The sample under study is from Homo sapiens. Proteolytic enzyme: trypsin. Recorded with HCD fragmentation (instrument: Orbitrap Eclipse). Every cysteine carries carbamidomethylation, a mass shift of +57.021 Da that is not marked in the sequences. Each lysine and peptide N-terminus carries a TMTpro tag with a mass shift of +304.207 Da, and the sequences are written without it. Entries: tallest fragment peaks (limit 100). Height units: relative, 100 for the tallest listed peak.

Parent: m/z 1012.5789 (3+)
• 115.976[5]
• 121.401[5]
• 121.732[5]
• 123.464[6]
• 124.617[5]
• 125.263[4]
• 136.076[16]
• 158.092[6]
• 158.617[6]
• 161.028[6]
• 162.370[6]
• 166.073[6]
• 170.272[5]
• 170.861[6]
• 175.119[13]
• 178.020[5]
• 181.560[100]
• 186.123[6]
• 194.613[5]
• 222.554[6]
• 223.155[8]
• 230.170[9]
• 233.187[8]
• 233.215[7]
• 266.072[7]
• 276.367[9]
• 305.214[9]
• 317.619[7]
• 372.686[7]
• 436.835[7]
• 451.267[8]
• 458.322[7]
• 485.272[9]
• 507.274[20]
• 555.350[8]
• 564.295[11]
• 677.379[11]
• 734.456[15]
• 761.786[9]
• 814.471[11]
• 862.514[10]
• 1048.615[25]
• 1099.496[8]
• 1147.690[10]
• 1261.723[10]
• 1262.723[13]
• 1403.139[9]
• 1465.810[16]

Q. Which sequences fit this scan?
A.
1) SDGIKGLYQGFNVSVQGIIIYR	99%

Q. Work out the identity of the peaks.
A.
175.119  y1
451.267  y3
734.456  y6
862.514  y7
1048.615  y9
1147.690  y10
1261.723  y11
1465.810  y13
507.274  b2
564.295  b3
677.379  b4
814.471  b10(2+)
158.092  y1-NH3
136.076  immonium Y
305.214  whole tag
1262.723  y11+i

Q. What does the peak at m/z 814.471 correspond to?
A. Peak m/z 814.471 -> b10(2+): the first 10 residues (SDGIKGLYQG), charge 2+.